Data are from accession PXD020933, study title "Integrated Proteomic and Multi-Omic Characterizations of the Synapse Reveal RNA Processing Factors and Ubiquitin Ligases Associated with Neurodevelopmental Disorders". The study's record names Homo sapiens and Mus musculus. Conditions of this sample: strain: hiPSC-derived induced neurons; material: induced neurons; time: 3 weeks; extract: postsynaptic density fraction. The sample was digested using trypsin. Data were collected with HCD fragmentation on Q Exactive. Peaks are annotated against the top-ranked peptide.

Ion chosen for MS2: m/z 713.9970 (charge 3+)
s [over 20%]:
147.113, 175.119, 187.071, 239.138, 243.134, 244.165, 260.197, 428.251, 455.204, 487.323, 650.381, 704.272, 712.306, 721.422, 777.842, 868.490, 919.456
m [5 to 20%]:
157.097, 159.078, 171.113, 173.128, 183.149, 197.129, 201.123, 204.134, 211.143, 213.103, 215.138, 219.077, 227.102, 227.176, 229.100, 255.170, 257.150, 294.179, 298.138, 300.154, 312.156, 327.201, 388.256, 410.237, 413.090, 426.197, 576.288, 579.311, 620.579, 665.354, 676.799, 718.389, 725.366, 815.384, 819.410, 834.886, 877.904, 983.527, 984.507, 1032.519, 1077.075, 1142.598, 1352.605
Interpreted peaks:
| m/z | ion |
|---|---|
| 175.119 | y1+ |
| 239.138 | b2-H2O+ |
| 257.150 | b2+ |
| 676.799 | y11++ |
| 712.306 | y12++ |
| 777.842 | y13++ |
| 815.384 | y7-NH3+ |
| 877.904 | y15++ |
| 919.456 | y8+ |
| 1032.519 | y9+ |
| 1352.605 | y11+ |
Assignment: [+42.0106]-TLESIMAC[+57.0215]C[+57.0215]LSEEAKEAR (90%)
Modified residues: acetylation on the N-terminus, carbamidomethylation on C8 and carbamidomethylation on C9
Mass error: +2.1 ppm
Neutral mass: 2138.969 Da